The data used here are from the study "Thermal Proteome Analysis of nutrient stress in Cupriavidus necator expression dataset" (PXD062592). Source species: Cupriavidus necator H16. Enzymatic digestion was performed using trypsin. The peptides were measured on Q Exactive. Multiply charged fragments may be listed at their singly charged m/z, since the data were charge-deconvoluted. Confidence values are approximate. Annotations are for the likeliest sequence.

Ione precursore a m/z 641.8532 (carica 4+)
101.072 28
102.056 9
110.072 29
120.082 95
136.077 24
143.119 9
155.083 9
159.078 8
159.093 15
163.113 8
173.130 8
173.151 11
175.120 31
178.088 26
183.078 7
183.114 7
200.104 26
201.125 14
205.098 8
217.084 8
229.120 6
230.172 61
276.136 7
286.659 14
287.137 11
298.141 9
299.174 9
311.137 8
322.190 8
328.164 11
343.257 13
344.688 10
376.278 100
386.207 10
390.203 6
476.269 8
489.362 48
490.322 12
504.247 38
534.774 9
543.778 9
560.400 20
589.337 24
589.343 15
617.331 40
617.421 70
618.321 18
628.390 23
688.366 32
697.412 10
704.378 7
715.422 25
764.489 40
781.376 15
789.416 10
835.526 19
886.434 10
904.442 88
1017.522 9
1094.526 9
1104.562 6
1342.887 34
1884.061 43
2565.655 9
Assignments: Imm-Q = 101.072, Imm-F = 120.082, SA internal = 159.078, IS-CO internal = 173.130, IS-H2O internal = 183.114, AQ internal = 200.104, IS internal = 201.125, FG internal = 205.098, TD internal = 217.084, DI internal = 229.120, tag ion = 230.172, AFG internal = 276.136, SAQ internal = 287.137, NIA internal = 299.174, AQQ internal = 328.164, y1 = 376.278, SAQV internal = 386.207, b1 = 390.203, y2 = 489.362, b2 = 504.247, y3 = 560.400, a3 = 589.337, b3 = 617.331, y4 = 617.421, b4 = 688.366, y5 = 764.489, b5 = 789.416, y6 = 835.526, b6-H2O = 886.434, b6 = 904.442, b7 = 1017.522, b8 = 1104.562
ID: (tmt)-C(cam)NIATDISAQVAQQAFGALK(tmt)
Estimated probability: 99%
Mass error: +0.1 ppm | Matched intensity: 64% | Cleavages seen: 14 of 19 | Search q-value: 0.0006 | Source protein: Acetoin:2,6-dichlorophenolindophenol oxidoreductase subunit beta (acoB, P27746) | Protein positions: 276-295 | Protein's organism: Cupriavidus necator | Order taken from the database: A9-Q14